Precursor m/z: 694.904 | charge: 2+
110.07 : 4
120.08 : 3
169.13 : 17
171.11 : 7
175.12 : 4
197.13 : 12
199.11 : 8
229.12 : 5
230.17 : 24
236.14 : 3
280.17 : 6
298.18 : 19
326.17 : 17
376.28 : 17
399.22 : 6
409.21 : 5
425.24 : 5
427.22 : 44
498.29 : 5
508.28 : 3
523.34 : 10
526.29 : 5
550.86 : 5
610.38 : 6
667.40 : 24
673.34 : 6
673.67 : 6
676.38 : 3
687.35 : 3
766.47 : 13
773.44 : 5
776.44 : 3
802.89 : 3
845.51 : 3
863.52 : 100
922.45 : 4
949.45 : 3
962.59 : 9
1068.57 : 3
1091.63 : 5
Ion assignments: 376.28 y1 +K[TMT6plex] | 523.34 y2 +F | 610.38 y3 +S | 667.40 y4 +G | 766.47 y5 +V | 863.52 y6 +P | 962.59 y7 +V | 1091.63 y8 +E | 199.11 b2 +TP | 298.18 b3 +V | 427.22 b4 +E | 526.29 b5 +V | 845.51 y6-H2O | 280.17 b3-H2O | 409.21 b4-H2O | 508.28 b5-H2O | 171.11 a2 | 399.22 a4 | 498.29 a5 | 169.13 internal PV-CO | 197.13 internal PV | 229.12 internal VE | 326.17 internal PVE | 425.24 internal PVEV | 120.08 imm(F) | 230.17 tag ion
Likeliest peptide: TPVEVPVGSFK[TMT6plex], 0.99
Intensity explained: 87%
Bonds covered: 9 of 10
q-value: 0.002
Source protein: Plectin (PLEC, A0A8I3N0L9)
Residues: 3316-3326
Protein's organism: Canis lupus

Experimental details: The material is from Canis lupus familiaris. Conditions of this sample: strain: MDCK-II. Proteins were digested with trypsin. MS used: Orbitrap Fusion Lumos.